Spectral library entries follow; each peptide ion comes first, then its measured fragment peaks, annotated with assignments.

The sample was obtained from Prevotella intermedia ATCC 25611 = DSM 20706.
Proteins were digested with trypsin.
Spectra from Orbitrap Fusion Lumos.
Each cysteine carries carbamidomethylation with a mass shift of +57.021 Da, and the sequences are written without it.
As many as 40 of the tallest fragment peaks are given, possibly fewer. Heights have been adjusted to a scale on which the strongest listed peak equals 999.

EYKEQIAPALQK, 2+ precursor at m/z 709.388
129.102 970 y(1)-H2O
130.086 77 y(1)-NH3
147.113 164 y(1)
169.097 70 internal AP
240.134 133 internal APA
257.161 157 y(2)-H2O
258.145 300 y(2)-NH3
265.118 253 a(2)
275.171 222 y(2)
292.166 90 internal YK
388.256 149 y(3)
403.198 83 b(3)-H2O
410.240 132 internal QIAP
421.208 69 b(3)
481.277 99
499.288 68 y(9)^2+
514.229 128
532.240 260 b(4)-H2O
550.251 220 b(4)
556.346 999 y(5)
563.335 408 y(10)^2+
570.325 88
627.382 770 y(6)
644.867 108 y(11)^2+
660.300 118 b(5)-H2O
678.310 102 b(5)
700.383 391 prec-H2O^2+
740.467 330 y(7)
773.384 118 b(6)-H2O
791.394 97 b(6)
844.420 140 b(7)-H2O
851.498 242 y(8)-NH3
862.430 124 b(7)
868.525 305 y(8)
979.557 102 y(9)-H2O
997.567 545 y(9)
1012.509 84 b(9)-H2O
1030.521 75 b(9)
1125.658 92 y(10)
1143.604 91 b(10)
Confidence in the match: confident

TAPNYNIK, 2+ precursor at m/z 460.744
84.080 427 imm(K-NH3)
86.096 439 imm(L/I)
101.070 136
110.071 275
117.065 157
120.080 160
127.086 113
129.102 999 y(1)-H2O
130.086 229 y(1)-NH3
136.075 336 imm(Y)
145.097 714 a(2)
147.112 437 y(1)
167.081 132
173.091 361 b(2)
175.118 325
178.246 182
183.148 170
184.108 105
207.112 207
212.102 110
260.197 156 y(2)
269.160 183
322.187 991
366.189 116 y(6)-NH3^2+
374.238 108 y(3)
374.703 552 y(6)^2+
388.225 356
415.197 166
432.222 123
433.207 105
443.729 102
454.266 100
489.210 158 internal PNYN
564.313 99
565.308 428
651.347 274 y(5)
678.392 305
679.340 288
748.397 482 y(6)
775.442 149
Confidence in the match: confident

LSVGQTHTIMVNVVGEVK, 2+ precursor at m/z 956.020
129.102 242 y(1)-H2O
130.086 173 y(1)-NH3
147.112 369 y(1)
178.246 213
201.123 181 b(2)
239.113 155 internal TH
246.181 823 y(2)
282.181 167 b(3)-H2O
286.140 247 internal VGE
357.212 236 b(4)
374.239 163
432.245 999 y(4)
531.313 496 y(5)
630.380 197 y(6)
641.335 375 b(12)^2+
690.868 165 b(13)^2+
723.378 310 b(7)
744.425 410 y(7)
797.424 161 y(15)-H2O^2+
806.422 491 y(15)^2+
824.425 461 b(8)
843.492 225 y(8)
855.962 279 y(16)^2+
899.479 155 y(17)^2+
919.498 293 b(9)-H2O
937.508 452 b(9)
947.015 466 prec-H2O^2+
947.516 601 prec-NH3^2+
974.533 613 y(9)
1068.551 480 b(10)
1081.545 185
1087.616 587 y(10)
1167.618 458 b(11)
1188.663 854 y(11)
1281.661 568 b(12)
1325.722 625 y(12)
1380.728 437 b(13)
1426.766 370 y(13)
1479.799 227 b(14)
1665.860 220 b(16)
Confidence in the match: confident

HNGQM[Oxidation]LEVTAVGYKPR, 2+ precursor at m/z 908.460
110.071 290 imm(H)
207.087 75
235.082 122 b(2)-NH3
252.108 491 b(2)
272.171 125 y(2)
309.131 95 b(3)
400.266 61 y(3)
409.193 80 a(4)
420.162 61 b(4)-NH3
437.188 115 b(4)
520.228 55 b(5)-CH4SO
584.224 59 b(5)
620.350 248 y(5)
719.418 124 y(6)
762.352 59 b(7)-CH4SO
790.455 145 y(7)
807.926 58 y(15)-CH4SO^2+
808.434 88 y(15)-CH4SO^2+ isotope
831.926 58
839.931 98 y(15)^2+
850.431 76
854.459 61
859.442 89
867.454 148
867.949 273
876.461 999 prec-CH4SO^2+
890.939 80
891.501 230 y(8)
899.456 88 prec-H2O^2+
899.949 283 prec-NH3^2+
990.572 270 y(9)
1119.613 303 y(10)
1232.697 200 y(11)
1315.733 179 y(12)-CH4SO
1379.721 59 y(12)
1500.812 412 y(14)-CH4SO
1564.813 134 y(14)
1614.864 119 y(15)-CH4SO
1689.808 61
1813.403 56
Confidence in the match: confident